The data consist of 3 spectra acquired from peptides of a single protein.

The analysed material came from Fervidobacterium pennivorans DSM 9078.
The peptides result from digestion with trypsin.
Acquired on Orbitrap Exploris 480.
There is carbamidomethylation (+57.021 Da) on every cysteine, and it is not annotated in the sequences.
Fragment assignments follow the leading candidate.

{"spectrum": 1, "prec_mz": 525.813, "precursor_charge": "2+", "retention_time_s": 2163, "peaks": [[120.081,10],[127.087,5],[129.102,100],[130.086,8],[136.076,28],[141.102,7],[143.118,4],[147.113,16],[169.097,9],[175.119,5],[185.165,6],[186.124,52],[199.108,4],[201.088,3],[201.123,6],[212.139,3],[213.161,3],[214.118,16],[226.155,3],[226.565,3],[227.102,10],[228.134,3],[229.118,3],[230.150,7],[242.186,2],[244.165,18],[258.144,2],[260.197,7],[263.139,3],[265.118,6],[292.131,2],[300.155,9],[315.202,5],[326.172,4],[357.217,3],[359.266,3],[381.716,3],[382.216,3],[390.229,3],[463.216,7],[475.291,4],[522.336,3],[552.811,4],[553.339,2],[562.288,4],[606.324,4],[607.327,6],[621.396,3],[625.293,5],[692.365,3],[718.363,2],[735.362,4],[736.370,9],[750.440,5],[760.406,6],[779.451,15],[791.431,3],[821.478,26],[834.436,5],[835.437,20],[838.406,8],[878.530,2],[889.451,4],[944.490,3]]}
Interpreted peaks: 147.113 (y1 +K), 260.197 (y2 +L), 359.266 (y3 +V), 621.396 (y5 +VY), 750.440 (y6 +E), 821.478 (y7 +A), 475.291 (y8++ +K), 230.150 (b2 +TK), 692.365 (b6), 791.431 (b7 +V), 129.102 (y1-H2O), 130.086 (y1-NH3), 242.186 (y2-H2O), 212.139 (b2-H2O), 300.155 (int. AEV), 463.216 (int. AEVY), 136.076 (Imm-Y)
Leading candidate: TKAEVYVLK
Est. probability: 99%

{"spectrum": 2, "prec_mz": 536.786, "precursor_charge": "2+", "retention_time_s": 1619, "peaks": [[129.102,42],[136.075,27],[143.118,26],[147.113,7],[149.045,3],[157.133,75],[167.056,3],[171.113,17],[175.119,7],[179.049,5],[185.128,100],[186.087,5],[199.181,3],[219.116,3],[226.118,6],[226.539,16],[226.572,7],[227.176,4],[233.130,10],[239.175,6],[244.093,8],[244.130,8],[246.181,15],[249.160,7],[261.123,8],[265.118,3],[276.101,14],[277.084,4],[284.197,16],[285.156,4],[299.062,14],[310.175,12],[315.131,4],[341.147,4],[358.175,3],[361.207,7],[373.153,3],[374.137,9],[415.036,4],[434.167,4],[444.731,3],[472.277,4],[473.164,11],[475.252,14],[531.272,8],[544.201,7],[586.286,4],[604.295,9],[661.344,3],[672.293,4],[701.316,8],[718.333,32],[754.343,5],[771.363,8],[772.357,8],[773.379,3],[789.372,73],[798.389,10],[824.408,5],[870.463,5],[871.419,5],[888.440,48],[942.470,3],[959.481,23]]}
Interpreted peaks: 246.181 (y2 +KV), 361.207 (y3 +D), 475.252 (y4 +N), 604.295 (y5 +E), 718.333 (y6 +N), 789.372 (y7 +A), 888.440 (y8 +V), 444.731 (y8++), 959.481 (y9 +A), 185.128 (b2 +LA), 284.197 (b3 +V), 586.286 (y5-H2O), 701.316 (y6-NH3), 771.363 (y7-H2O), 772.357 (y7-NH3), 871.419 (y8-NH3), 157.133 (a2), 143.118 (int. AV-CO), 171.113 (int. AV), 186.087 (int. AN), 244.093 (int. NE), 244.130 (int. DK), 285.156 (int. VAN), 315.131 (int. ANE), 358.175 (int. NDK), 473.164 (int. NEND)
Leading candidate: LAVANENDKV
Est. probability: 99%

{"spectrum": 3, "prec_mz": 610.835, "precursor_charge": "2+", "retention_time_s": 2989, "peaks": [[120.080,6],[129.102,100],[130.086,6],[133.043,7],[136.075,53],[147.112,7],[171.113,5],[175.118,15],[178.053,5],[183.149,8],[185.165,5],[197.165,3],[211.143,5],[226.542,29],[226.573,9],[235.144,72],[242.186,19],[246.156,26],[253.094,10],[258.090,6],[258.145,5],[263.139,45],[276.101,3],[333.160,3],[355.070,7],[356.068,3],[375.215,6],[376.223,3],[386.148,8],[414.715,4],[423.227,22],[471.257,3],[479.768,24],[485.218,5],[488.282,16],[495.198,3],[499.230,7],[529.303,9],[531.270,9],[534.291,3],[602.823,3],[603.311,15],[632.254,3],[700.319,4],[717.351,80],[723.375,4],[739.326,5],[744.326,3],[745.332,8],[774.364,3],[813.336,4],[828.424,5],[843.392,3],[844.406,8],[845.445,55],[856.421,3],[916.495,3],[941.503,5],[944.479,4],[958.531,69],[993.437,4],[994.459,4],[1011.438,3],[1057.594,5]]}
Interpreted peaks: 175.118 (y1 +R), 246.156 (y2 +A), 488.282 (y4 +LE), 603.311 (y5 +D), 717.351 (y6 +N), 845.445 (y7 +K), 423.227 (y7++), 958.531 (y8 +L), 479.768 (y8++), 1057.594 (y9 +V), 529.303 (y9++), 263.139 (b2 +YV), 376.223 (b3 +L), 471.257 (y4-NH3), 700.319 (y6-NH3), 828.424 (y7-NH3), 414.715 (y7-NH3++), 941.503 (y8-NH3), 235.144 (a2), 242.186 (int. LK), 136.075 (Imm-Y)
Leading candidate: YVLKNDLEAR
Est. probability: 99%

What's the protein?
Sulfur relay protein TusB/DsrH (Ferpe_0827, H9UBQ0).

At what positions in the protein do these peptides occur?
LAVANENDKV (19-28), TKAEVYVLK (47-55), YVLKNDLEAR (52-61).

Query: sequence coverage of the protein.
27% coverage, from 25 of 91 residues.